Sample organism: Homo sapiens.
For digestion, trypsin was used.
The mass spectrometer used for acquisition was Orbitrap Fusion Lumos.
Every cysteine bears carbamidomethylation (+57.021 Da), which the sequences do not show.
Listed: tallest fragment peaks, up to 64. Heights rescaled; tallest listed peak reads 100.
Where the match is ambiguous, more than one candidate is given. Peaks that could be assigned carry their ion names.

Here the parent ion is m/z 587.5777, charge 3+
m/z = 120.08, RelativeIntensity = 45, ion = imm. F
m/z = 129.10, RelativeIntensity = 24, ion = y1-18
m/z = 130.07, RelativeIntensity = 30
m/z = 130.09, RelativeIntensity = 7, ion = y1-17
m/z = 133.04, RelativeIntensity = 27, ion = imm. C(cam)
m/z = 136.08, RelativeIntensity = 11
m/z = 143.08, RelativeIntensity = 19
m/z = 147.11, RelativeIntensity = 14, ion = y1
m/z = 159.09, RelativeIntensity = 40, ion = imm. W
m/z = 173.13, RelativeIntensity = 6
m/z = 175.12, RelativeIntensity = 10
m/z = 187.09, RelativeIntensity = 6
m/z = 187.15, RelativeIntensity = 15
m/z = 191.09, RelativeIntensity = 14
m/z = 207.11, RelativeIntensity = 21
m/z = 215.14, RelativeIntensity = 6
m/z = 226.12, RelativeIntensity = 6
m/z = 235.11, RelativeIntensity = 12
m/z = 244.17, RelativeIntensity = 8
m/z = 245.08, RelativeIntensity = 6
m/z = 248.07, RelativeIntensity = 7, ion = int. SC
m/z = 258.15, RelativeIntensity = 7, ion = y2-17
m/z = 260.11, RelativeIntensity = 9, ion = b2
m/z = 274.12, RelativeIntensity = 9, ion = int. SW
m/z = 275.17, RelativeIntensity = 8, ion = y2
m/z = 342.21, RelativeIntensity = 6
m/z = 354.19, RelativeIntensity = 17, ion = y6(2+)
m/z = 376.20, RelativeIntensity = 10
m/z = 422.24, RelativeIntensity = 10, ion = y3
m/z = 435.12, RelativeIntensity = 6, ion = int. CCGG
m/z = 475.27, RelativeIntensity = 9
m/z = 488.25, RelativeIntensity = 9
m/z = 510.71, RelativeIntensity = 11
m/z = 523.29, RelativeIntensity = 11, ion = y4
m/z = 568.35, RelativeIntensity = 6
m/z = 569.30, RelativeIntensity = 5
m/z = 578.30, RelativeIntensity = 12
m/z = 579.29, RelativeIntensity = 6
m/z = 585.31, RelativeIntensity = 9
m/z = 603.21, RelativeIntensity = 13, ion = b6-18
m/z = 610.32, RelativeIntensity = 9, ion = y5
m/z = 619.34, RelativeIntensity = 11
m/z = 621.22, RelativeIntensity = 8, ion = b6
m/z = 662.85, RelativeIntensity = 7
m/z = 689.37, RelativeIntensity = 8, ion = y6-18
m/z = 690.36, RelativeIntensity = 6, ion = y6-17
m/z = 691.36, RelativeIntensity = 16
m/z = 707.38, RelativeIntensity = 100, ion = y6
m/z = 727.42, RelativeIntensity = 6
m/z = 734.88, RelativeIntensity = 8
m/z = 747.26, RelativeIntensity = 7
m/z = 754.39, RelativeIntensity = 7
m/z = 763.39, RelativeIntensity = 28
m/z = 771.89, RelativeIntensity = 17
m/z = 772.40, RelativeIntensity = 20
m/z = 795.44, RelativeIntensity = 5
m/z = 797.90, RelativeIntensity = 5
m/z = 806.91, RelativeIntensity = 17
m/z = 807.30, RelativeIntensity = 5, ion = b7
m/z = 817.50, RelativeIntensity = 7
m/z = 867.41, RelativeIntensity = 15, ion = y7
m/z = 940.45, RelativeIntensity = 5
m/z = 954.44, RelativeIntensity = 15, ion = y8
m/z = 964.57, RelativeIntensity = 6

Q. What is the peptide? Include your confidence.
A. VCCGGSWSCPSTFQK (very high, 99%)